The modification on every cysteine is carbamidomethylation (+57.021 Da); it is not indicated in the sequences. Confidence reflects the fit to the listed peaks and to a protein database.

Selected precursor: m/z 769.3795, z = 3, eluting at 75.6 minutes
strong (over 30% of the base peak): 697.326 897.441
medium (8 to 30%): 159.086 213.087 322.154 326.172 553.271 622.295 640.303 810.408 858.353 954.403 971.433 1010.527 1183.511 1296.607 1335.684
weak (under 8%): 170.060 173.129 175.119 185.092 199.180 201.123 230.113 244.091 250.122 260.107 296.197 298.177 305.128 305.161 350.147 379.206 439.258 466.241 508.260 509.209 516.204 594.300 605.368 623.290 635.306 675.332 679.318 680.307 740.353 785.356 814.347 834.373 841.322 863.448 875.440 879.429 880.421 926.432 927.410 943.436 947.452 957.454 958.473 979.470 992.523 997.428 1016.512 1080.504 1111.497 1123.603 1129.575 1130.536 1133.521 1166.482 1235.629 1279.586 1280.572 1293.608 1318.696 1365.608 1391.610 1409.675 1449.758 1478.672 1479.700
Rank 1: WYNEQHIPDILSLGSSSGFR (very strong, 99%)
Modified residues: none | Elemental formula: C104H152N28O32 | Bonds covered: 13 of 19 | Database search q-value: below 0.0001 | Protein match: Uncharacterized protein (SMACR_08759, A0A8S8ZF92) | Residues: 40-59 | Taxon: Sordaria macrospora
Peak labels:
173.129  internal-LS-CO
175.119  y1
185.092  internal-PD-CO
201.123  internal-LS
213.087  internal-PD
244.091  internal-NE
305.161  y2-NH3
322.154  a2
326.172  internal-IPD
350.147  b2
379.206  y3
466.241  y4
509.209  internal-NEQH
553.271  y5
622.295  y6-H2O
640.303  y6
679.318  y7-H2O
680.307  y7-NH3
697.326  y7
740.353  b12-NH3++
810.408  y8
841.322  b6-NH3
858.353  b6
879.429  y9-H2O
880.421  y9-NH3
897.441  y9
943.436  a7
954.403  b7-NH3
971.433  b7
992.523  y10-H2O
1010.527  y10
1123.603  y11
1166.482  b9-NH3
1183.511  b9
1279.586  b10-NH3
1296.607  b10
1335.684  y13
1409.675  b11
1479.700  b12-NH3

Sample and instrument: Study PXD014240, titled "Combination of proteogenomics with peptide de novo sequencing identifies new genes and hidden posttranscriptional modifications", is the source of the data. Sample organism: Sordaria macrospora. The sample: strain: R19027 (wild type); genotype: wild type; genome: PRJNA391581; material: mycelium; time: 7 days; medium: BMM liquid medium; method: trypsin digestion, pH 8. Digestion enzyme: trypsin.